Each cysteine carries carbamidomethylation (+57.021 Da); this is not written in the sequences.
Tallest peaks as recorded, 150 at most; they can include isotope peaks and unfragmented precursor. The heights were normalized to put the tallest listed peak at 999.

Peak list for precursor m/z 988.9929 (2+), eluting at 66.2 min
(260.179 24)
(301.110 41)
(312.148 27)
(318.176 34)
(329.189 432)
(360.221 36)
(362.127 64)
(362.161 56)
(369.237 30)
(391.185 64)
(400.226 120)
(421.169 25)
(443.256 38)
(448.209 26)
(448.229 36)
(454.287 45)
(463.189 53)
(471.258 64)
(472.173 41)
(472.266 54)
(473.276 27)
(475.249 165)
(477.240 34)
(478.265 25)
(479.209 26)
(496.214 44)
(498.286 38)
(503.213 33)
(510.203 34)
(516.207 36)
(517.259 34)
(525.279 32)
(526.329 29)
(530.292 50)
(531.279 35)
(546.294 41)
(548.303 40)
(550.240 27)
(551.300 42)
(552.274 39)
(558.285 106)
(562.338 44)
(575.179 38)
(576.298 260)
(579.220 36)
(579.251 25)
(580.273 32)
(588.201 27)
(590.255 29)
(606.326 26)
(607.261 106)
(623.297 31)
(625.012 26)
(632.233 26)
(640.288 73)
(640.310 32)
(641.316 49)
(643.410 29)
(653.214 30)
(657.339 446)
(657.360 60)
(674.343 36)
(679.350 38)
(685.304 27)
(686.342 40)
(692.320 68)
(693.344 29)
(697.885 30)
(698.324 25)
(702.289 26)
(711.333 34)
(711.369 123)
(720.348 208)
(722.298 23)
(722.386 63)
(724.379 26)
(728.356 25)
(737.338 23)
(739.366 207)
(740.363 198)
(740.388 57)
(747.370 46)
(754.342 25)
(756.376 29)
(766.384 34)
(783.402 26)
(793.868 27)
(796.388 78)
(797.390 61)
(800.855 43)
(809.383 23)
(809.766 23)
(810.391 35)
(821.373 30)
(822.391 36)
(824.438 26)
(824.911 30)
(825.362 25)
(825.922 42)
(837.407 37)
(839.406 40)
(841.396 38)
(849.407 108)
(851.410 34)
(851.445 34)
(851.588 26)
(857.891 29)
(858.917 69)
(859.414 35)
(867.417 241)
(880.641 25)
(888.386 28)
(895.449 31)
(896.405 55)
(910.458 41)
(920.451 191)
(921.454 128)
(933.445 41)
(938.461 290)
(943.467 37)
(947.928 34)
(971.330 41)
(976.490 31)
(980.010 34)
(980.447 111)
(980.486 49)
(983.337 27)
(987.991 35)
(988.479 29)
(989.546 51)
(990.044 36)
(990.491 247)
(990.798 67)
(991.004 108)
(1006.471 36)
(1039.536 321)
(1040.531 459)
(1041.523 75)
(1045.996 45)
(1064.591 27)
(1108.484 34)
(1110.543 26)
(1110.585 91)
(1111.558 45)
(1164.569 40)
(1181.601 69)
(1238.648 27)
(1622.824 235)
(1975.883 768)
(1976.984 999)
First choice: LFVDTYGAAPEGVWAAPGR - firm
Mods: none; Formula: C92H133N23O26; Theoretical neutral mass: 1975.9792 Da; Bond coverage: 13 of 18; Measured neutral mass: 1975.971 Da; Residues the ladder does not order: L1-F2, P10-E11, G12-V13, P17-R19
Assignments:
| m/z | ion |
|---|---|
| 329.189 | y3 |
| 360.221 | b3 |
| 400.226 | y4 |
| 471.258 | y5 |
| 475.249 | b4 |
| 479.209 | int VDTY |
| 548.303 | a5 |
| 558.285 | b5-H2O |
| 576.298 | b5 |
| 640.310 | y6-NH3 |
| 657.339 | y6 |
| 711.369 | a6 |
| 739.366 | b6 |
| 740.363 | b6 M+1 |
| 796.388 | b7 |
| 797.390 | b7 M+1 |
| 800.855 | y16-NH3(2+) |
| 809.383 | y16(2+) |
| 849.407 | b8-H2O |
| 858.917 | y17(2+) |
| 859.414 | y17(2+) M+1 |
| 867.417 | b8 |
| 910.458 | a9 |
| 920.451 | b9-H2O |
| 921.454 | b9-H2O M+1 |
| 938.461 | b9 |
| 980.010 | parent-H2O(2+) |
| 980.486 | parent-NH3(2+) |
| 1039.536 | y10 |
| 1110.585 | y11 |
| 1164.569 | b11 |
| 1181.601 | y12 |
| 1976.984 | parent |

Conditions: The peptides result from digestion with trypsin.